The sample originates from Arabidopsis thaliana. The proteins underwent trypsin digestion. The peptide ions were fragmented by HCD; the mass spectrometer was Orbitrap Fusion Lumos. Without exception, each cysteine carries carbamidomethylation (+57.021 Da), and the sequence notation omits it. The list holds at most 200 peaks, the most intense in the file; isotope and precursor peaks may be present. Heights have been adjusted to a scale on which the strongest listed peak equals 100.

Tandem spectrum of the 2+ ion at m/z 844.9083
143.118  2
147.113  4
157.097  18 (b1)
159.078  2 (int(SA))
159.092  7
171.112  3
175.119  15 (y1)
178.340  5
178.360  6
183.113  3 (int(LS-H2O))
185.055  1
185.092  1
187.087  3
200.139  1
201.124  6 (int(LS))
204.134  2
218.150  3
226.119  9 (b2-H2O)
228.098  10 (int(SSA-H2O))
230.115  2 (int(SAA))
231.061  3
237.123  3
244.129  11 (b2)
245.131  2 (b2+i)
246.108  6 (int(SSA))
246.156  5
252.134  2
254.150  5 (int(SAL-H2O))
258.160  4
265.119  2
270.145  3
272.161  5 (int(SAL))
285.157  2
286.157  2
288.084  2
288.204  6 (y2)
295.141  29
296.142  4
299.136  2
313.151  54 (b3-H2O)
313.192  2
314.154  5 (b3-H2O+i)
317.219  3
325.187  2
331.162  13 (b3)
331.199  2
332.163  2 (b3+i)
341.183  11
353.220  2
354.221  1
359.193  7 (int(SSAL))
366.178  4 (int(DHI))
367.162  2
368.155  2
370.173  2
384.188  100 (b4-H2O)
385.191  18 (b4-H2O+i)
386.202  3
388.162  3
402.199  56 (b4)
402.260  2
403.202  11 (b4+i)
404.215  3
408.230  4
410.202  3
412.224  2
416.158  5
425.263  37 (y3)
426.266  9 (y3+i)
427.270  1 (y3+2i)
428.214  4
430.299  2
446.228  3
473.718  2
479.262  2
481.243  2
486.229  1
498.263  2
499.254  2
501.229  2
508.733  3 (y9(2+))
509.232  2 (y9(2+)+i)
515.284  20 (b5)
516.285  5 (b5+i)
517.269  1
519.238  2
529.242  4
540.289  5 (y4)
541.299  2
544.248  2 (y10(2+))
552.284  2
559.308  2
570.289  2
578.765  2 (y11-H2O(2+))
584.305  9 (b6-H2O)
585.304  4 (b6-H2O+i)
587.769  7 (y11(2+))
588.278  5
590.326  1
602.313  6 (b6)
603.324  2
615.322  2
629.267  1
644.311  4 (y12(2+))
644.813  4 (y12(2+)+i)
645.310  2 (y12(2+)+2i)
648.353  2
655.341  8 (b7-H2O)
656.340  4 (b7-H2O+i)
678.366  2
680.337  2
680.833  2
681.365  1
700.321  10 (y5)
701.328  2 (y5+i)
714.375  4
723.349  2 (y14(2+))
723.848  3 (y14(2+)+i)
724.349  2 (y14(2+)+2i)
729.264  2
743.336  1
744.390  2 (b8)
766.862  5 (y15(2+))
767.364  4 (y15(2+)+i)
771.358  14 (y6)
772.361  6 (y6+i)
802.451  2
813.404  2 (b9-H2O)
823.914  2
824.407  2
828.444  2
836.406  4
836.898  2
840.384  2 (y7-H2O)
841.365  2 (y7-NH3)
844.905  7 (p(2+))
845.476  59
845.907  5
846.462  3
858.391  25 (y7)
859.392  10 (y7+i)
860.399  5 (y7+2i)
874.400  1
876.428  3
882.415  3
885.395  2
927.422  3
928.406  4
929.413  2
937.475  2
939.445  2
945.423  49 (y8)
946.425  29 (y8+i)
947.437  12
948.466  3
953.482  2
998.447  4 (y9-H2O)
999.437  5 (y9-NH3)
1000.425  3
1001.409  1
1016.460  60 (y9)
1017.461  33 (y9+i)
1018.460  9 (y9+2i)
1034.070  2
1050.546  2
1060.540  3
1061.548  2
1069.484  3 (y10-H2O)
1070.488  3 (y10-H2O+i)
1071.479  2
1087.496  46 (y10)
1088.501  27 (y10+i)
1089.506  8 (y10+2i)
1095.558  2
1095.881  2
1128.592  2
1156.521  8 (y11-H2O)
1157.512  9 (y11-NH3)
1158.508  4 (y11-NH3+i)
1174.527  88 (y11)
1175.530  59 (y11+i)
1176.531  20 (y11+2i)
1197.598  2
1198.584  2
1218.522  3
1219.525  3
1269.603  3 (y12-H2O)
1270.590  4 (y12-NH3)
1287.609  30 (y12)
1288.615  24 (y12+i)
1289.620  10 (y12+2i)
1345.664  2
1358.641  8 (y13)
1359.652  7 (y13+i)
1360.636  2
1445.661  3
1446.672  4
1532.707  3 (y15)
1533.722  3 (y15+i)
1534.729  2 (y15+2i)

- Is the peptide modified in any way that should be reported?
  Yes. Present: carbamylation on the N-terminus.

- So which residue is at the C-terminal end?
  Arginine, i.e. R.

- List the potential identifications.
  (carb)-LSSALSAASSACDHIR
Probability: 90%
Other candidates: n/a

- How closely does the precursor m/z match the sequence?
  m/z calculated: 844.9047. Resulting error: +4.3 ppm.

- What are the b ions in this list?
  b1, b2, b3, b4, b5, b6 and b8.